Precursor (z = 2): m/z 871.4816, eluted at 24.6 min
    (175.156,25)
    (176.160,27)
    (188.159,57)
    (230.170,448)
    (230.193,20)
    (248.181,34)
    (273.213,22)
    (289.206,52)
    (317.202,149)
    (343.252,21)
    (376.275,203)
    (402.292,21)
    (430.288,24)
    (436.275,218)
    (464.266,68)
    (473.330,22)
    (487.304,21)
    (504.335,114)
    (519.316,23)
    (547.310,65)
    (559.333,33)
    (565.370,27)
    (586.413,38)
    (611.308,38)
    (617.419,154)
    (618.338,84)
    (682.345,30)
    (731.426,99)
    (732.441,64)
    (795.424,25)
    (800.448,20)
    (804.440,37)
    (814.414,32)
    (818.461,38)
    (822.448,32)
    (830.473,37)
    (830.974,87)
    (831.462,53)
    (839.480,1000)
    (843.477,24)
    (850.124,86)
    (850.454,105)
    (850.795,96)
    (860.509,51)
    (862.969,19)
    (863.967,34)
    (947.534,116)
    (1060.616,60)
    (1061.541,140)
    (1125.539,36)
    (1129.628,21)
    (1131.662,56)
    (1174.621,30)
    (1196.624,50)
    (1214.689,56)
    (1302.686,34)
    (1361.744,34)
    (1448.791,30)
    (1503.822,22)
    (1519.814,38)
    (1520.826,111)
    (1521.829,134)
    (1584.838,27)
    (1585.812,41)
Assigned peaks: 376.275: y1; 504.335: y2; 617.419: y3; 732.441: y4; 860.509: y5; 947.534: y6; 1060.616: y7; 1131.662: y8; 317.202: b1; 464.266: b2; 611.308: b3; 682.345: b4; 795.424: b5; 1125.539: b8; 487.304: y2-NH3; 843.477: y5-NH3; 1214.689: y9-CH4SO; 547.310: b3-CH4SO; 731.426: b5-CH4SO; 818.461: b6-CH4SO; 1061.541: b8-CH4SO; 1174.621: b9-CH4SO; 1302.686: b10-CH4SO; 289.206: a1; 436.275: a2; 839.480: parent-CH4SO²⁺; 862.969: parent-NH3²⁺; 230.170: tag ion
Potential peptides:
* (tmt)-SFM(ox)ALSQDIQK(tmt)	firm, 99%
Modifications: a TMT 6/10/11-plex tag on the N-terminus, oxidation on M3 and a TMT 6/10/11-plex tag on K11
Calculated monoisotopic mass: 1740.9486 Da
Mass error: +0.0 ppm
Cleavages seen: 10 of 10
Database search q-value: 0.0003

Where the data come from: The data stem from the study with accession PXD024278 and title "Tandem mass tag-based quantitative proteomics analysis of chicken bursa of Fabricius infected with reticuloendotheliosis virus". Species sampled: Gallus gallus. Sample conditions: strain: specific-pathogen-free chicken; material: bursa of Fabricius; fraction: 5. Proteolytic enzyme: trypsin. Acquired on Q Exactive Plus with HCD.